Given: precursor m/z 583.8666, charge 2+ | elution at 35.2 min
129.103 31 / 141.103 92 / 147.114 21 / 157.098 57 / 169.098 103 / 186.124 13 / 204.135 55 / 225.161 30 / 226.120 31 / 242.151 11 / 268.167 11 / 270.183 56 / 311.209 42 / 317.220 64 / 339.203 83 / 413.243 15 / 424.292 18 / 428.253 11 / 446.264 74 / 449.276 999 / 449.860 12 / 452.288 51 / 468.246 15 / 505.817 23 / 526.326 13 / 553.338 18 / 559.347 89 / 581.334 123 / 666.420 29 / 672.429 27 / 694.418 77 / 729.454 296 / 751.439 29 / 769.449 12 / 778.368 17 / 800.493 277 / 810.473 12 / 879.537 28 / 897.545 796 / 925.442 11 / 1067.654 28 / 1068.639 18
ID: VGIPAGLIELGK (very strong)
PTMs: none | Elemental formula: C54H95N13O15 | Calculated monoisotopic mass: 1165.7071 Da | Mass error: +9.9 ppm | Matched intensity: 91% | Cleavages seen: 11 of 11 | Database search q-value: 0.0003 | Neutral mass: 1165.719 Da | Peptide ends: one end was not made by the enzyme | Order not shown by the fragments: none
Fragment matches: y9++ 449.276, y9 897.545, y7 729.454, y8 800.493, int(PAGLIE) 581.334, int(PA) 169.098, int(PA-CO) 141.103, y5 559.347, int(GIPA) 339.203, y4 446.264, y3 317.220, b2 157.098, b3 270.183, y2 204.135, int(PAGLI) 452.288, int(PAG) 226.120, a2 129.103, y9-H2O 879.537, y11 1067.654, y6 672.429, y10++ 505.817, y1 147.114, int(GLIE) 413.243, y2-H2O 186.124, y4-H2O 428.253, int(GIP) 268.167, int(AGL) 242.151

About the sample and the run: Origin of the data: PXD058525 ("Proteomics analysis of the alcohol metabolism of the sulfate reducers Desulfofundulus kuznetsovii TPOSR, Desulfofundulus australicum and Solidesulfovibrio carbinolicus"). The sample: material: cells; genotype: wild type; treatment: electron donor: methanol; dose: 20 mM; medium: sulfate basal medium with cobalt and vitamin B12; time: mid-exponential phase. The peptides come from proteins digested with trypsin. Instrument: Orbitrap Exploris 480 (fragmentation by HCD).